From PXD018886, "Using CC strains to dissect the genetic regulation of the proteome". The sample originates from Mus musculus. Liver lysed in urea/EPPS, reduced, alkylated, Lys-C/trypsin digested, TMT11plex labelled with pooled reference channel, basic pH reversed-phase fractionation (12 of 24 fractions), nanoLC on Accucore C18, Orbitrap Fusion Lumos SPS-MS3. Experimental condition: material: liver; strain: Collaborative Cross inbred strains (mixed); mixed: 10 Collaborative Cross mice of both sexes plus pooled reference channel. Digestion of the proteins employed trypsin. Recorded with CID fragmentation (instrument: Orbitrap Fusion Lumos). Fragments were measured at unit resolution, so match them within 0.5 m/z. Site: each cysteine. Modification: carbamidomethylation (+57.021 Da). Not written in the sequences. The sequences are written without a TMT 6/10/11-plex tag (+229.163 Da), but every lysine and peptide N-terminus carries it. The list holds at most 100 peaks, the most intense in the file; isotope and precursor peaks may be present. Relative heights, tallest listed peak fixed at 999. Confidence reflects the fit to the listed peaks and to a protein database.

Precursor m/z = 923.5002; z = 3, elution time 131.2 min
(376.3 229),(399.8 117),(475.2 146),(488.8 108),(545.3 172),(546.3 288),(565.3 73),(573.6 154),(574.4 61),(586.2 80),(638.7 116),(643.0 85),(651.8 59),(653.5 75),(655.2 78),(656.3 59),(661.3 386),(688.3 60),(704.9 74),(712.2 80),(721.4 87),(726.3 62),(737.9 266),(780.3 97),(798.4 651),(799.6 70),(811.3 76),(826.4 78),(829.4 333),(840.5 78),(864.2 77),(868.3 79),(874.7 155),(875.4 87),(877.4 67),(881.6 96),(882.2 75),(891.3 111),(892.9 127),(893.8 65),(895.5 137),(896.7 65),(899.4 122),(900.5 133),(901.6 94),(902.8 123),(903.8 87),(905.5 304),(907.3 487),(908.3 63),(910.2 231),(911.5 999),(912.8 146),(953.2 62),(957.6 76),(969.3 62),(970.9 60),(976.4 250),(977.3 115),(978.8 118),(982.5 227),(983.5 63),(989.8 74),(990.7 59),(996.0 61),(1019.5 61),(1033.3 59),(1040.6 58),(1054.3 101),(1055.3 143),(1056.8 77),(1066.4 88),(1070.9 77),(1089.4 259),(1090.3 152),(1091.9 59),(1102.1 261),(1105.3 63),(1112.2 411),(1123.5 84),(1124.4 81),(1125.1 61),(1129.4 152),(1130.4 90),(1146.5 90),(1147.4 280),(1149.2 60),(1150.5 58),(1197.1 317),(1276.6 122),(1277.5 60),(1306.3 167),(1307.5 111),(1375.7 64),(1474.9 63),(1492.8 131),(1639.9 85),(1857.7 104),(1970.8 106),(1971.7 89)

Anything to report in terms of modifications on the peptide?
No, none.

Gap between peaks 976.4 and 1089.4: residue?
Gap 113.0: leucine or isoleucine (L/I), residue mass 113.1.

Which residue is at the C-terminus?
Lysine, K.

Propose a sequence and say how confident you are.
GLGESGVFLGCSVFFAIHDAVK, confident, 99%

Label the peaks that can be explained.
911.5 y6; 798.4 y5; 1112.2 b19++; 661.3 y4; 829.4 b7; 1197.1 b21++; 546.3 y3; 1147.4 b20++ or y19-H2O++; 737.9 b13-H2O++; 1089.4 b9; 976.4 b8; 376.3 y1; 982.5 y7; 1090.3 b9 isotope; 1129.4 y8; 475.2 y2; 1492.8 b13; 1276.6 y9; 399.8 y5++; 638.7 y9++; 977.3 b8 isotope; 1970.8 b17; 1857.7 b16; 1054.3 b18++; 780.3 y5-H2O; 1146.5 b10; 1130.4 y8 isotope; 1971.7 b17 isotope; 1639.9 b14; 712.2 b6-H2O; 586.2 b4; 840.5 y13++; 655.2 b5-H2O; 565.3 y8++; 1375.7 y10; 983.5 y7 isotope; 1277.5 y9 isotope; 1091.9 y18++